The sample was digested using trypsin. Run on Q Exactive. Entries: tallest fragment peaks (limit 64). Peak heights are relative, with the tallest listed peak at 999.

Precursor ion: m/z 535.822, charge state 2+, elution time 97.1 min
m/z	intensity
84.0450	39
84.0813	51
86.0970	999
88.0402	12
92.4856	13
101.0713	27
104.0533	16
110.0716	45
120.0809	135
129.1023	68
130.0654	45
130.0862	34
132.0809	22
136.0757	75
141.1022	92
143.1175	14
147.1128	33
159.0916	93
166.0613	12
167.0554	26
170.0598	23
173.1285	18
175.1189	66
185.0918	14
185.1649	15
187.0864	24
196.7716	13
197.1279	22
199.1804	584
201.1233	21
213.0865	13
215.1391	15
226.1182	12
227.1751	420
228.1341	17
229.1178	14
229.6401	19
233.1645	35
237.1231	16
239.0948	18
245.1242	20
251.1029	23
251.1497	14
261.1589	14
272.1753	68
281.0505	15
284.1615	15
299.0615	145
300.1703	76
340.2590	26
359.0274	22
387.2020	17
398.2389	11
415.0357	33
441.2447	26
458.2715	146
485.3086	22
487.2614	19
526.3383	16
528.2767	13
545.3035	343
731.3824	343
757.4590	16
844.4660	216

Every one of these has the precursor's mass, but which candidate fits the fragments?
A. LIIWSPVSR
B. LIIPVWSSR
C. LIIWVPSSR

Choose A, LIIWSPVSR.

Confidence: high, 99%
Annotation:
86.0970	L/I immonium
199.1804	a(2)
227.1751	b(2)
545.3035	y(5)
731.3824	y(6)
844.4660	y(7)
458.2715	y(4)
159.0916	W immonium
300.1703	internal-IW
272.1753	internal-IW-CO
175.1189	y(1)
441.2447	y(4)-NH3
340.2590	b(3)
197.1279	internal-PV
245.1242	y(2)-NH3
229.6401	y(4) 2+
387.2020	internal-IWS
526.3383	b(4)
284.1615	internal-SPV
185.0918	internal-SP
528.2767	y(5)-NH3